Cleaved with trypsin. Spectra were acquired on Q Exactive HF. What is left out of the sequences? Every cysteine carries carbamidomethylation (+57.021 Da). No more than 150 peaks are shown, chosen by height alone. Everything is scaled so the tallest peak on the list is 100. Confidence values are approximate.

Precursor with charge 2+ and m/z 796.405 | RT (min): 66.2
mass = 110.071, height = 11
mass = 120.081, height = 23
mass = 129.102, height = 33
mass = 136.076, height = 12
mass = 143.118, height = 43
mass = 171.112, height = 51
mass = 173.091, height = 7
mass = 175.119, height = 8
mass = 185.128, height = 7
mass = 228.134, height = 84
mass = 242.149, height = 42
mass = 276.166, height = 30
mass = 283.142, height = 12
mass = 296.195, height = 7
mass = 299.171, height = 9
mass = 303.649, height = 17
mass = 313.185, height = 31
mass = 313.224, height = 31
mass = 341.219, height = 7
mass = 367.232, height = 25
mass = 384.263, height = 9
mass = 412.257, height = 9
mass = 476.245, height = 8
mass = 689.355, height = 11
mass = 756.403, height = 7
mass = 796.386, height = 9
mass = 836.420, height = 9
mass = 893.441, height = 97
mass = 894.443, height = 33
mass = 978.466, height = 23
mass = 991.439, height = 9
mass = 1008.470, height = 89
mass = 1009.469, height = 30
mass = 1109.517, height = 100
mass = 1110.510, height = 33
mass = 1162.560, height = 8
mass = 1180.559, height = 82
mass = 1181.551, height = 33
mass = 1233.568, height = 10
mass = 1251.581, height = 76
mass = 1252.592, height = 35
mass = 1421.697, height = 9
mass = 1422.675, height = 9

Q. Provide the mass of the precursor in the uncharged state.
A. 1590.795 Da. Working: subtract the proton mass 1.00728 from the m/z, then multiply by 2.

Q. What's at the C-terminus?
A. R = arginine.

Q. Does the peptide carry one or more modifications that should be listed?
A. No, there is none to report.

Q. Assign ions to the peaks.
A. 175.119 -> y1; 276.166 -> y2; 476.245 -> y4; 689.355 -> y6; 836.420 -> y7; 893.441 -> y8; 1008.470 -> y9; 1109.517 -> y10; 1180.559 -> y11; 1251.581 -> y12; 1421.697 -> y14; 171.112 -> b2; 228.134 -> b3; 341.219 -> b4; 412.257 -> b5; 991.439 -> y9-NH3; 1162.560 -> y11-H2O; 1233.568 -> y12-H2O; 143.118 -> a2; 313.224 -> a4; 384.263 -> a5; 173.091 -> int. AT; 185.128 -> int. LA; 242.149 -> int. GLA; 313.185 -> int. GLAA; 120.081 -> immonium F; 894.443 -> y8 13C; 1009.469 -> y9 13C; 1252.592 -> y12 13C

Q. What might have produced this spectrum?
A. AVGLAATDGFNVAETR 0.99

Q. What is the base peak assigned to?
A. The peak at m/z 1109.517 is assigned to y10, which represents the last 10 residues (TDGFNVAETR), charge 1+.

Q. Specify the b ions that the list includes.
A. b2, b3, b4 and b5.

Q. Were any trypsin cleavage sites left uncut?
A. Missed sites: 0.

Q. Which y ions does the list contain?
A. y1, y2, y4, y6, y7, y8, y9, y10, y11, y12 and y14.